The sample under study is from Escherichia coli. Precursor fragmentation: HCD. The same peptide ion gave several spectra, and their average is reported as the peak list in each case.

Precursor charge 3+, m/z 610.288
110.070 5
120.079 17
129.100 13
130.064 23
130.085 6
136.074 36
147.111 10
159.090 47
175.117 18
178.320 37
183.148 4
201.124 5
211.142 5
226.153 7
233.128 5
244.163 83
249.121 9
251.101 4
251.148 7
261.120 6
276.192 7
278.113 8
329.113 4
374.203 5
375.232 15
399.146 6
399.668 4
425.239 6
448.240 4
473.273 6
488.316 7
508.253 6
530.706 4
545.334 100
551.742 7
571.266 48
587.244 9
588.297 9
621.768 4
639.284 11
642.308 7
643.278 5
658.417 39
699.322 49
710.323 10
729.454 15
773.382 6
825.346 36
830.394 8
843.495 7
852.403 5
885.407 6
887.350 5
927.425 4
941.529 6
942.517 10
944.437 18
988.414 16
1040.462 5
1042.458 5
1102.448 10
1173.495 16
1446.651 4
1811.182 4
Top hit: YPLVDGQGNWGAPDDPK
Certainty: very high
Runners-up: none found
Modified residues: none; Formula: C82H117N21O27; Theoretical neutral mass: 1827.8428 Da; Share of listed intensity explained: 42%; Protein match: DNA topoisomerase 4 subunit A (parC, P0AFI2); Species: Escherichia coli; Residues the ladder does not order: Y1-P2, G6-Q7, P13-D15
Explained peaks: 129.100 is y1-H2O, 130.085 is y1-NH3, 136.074 is immonium Y, 147.111 is y1, 159.090 is immonium W, 226.153 is y2-H2O, 233.128 is a2, 244.163 is y2, 261.120 is b2, 374.203 is b3, 399.146 is int(APDD), 425.239 is int(PLVD), 473.273 is b4, 571.266 is y5, 588.297 is b5, 642.308 is y6, 699.322 is y7, 773.382 is b7, 830.394 is b8, 885.407 is y8, 944.437 is b9